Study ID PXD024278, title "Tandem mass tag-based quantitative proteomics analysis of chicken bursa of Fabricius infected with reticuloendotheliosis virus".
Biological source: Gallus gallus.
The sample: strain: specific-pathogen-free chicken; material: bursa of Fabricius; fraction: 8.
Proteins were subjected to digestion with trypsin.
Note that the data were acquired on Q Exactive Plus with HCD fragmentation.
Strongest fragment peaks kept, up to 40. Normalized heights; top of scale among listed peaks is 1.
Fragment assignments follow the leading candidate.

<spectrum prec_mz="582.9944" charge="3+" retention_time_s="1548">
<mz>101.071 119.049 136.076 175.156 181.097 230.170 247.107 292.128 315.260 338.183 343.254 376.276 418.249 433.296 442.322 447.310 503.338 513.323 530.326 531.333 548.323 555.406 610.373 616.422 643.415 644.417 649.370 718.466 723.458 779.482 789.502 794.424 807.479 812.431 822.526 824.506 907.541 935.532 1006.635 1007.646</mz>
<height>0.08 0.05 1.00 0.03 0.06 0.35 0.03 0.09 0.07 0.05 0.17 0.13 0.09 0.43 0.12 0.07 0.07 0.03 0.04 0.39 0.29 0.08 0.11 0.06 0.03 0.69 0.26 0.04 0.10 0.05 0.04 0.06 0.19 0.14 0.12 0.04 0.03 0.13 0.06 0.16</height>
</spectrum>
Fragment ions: y1 +K[TMT6plex] 376.276 | y2 +G 433.296 | y3 +D 548.323 | y4 +T 649.370 | y5 +Y 812.431 | b2 +[TMT6plex]-TS 418.249 | b3 +L 531.333 | b4 +L 644.417 | b5 +Y 807.479 | b6 +Q 935.532 | y5-18 794.424 | b3-18 513.323 | a3 503.338 | a4 616.422 | a5 779.482 | a6 907.541 | int(YQ) 292.128 | imm. Q 101.071 | imm. Y 136.076 | cleaved tag 230.170
Matches:
  [TMT6plex]-TSLLYQYTDGK[TMT6plex] [confident]
Modifications: a TMT 6/10/11-plex tag on the N-terminus and a TMT 6/10/11-plex tag on K11 | Formula: C74[13C]8H129N15[15N]2O24 | Intensity explained: 76% | Bonds covered: 9 of 10 | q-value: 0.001 | Organism: Gallus gallus | Order taken from the database: T1-S2